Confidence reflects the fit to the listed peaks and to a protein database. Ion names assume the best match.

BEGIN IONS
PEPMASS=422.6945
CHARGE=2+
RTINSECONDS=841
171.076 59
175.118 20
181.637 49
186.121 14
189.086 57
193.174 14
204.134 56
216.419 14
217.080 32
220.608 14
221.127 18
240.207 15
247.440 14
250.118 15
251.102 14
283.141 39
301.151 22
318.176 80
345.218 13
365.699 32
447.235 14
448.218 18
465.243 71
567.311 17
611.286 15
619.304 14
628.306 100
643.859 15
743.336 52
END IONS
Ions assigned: 204.134 y2; 318.176 y3; 465.243 y4; 628.306 y5; 743.336 y6; 217.080 b2; 186.121 y2-H2O; 301.151 y3-NH3; 447.235 y4-H2O; 448.218 y4-NH3; 189.086 a2
Proposed peptide: TDYFNGK
Confidence in the match: 0.99
Competing matches: none close
Elemental formula: C38H53N9O13
Calculated mass: 843.3763 Da
Share of listed intensity explained: 57%
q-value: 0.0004
Observed mass: 843.374 Da
Cleavage: one end was not made by the enzyme

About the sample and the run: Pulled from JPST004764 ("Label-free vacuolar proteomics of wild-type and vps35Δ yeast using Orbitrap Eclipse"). The sample derives from Saccharomyces cerevisiae. Recorded for this sample: strain: BY4741; material: isolated vacuoles; genotype: wild type; time: stationary phase. Protease for the digest: trypsin. Fragment spectra were generated by HCD and measured on Orbitrap Eclipse.